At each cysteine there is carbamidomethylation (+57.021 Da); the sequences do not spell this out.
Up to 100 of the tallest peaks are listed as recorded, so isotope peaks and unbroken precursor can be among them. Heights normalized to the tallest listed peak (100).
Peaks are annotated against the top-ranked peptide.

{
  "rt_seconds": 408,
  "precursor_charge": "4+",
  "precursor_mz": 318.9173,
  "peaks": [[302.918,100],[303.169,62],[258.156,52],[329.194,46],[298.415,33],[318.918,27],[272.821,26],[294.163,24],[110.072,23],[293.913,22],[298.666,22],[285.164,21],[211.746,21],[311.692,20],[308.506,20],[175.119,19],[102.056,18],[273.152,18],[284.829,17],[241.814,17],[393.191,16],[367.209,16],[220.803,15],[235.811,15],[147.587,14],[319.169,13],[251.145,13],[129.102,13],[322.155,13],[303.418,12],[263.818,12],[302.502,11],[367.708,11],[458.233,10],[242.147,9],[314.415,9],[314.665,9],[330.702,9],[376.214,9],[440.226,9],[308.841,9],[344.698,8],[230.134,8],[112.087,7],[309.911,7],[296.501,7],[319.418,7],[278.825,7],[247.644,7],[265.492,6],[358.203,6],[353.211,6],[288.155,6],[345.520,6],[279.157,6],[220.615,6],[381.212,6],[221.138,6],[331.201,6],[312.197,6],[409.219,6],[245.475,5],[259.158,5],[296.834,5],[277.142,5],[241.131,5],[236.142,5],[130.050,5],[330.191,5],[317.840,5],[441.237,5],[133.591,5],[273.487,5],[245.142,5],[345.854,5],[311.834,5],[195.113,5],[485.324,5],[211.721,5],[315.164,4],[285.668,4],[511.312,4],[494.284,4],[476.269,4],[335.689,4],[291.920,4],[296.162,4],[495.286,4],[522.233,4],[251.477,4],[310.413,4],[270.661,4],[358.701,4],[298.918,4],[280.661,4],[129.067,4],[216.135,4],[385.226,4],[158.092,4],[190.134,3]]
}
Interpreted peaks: 175.119 = y1 +R, 322.155 = y2 +M[Oxidation], 393.191 = y3 +A, 522.233 = y4 +E, 294.163 = b2 +HR, 147.587 = b2++, 494.284 = b4 +IS, 247.644 = b4++, 311.692 = b5++ +K, 376.214 = b6++ +E, 251.145 = b6+++, 158.092 = y1-NH3, 258.156 = y2-CH4SO, 329.194 = y3-CH4SO, 458.233 = y4-CH4SO, 277.142 = b2-NH3, 476.269 = b4-H2O, 367.209 = b6-H2O++, 302.918 = precursor-CH4SO++++, 314.415 = precursor-H2O++++, 314.665 = precursor-NH3++++, 318.918 = precursor++++, 102.056 = E immonium, 110.072 = H immonium, 112.087 = R-NH3 immonium, 251.477 = b6+++ iso1, 259.158 = y2-CH4SO iso1, 303.169 = precursor-CH4SO++++ iso1, 303.418 = precursor-CH4SO++++ iso2, 312.197 = b5++ iso1, 319.169 = precursor++++ iso1, 319.418 = precursor++++ iso2, 367.708 = b6-H2O++ iso1
Candidates, best first:
- HRISKEEAM[Oxidation]R, probability 0.99
Elemental formula: C51H89N19O17S
Precursor error: -0.3 ppm
Intensity explained: 51%
Source protein: Large ribosomal subunit protein uL5 (RPL11, P62913)
Protein's organism: Homo sapiens

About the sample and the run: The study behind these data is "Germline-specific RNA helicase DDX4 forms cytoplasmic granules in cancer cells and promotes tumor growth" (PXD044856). The sample comes from Homo sapiens. Conditions of this sample: treatment: anti-DDX4 immunoprecipitation; extract: immunoprecipitate. Digestion: trypsin. Setup: LTQ Orbitrap Elite, HCD.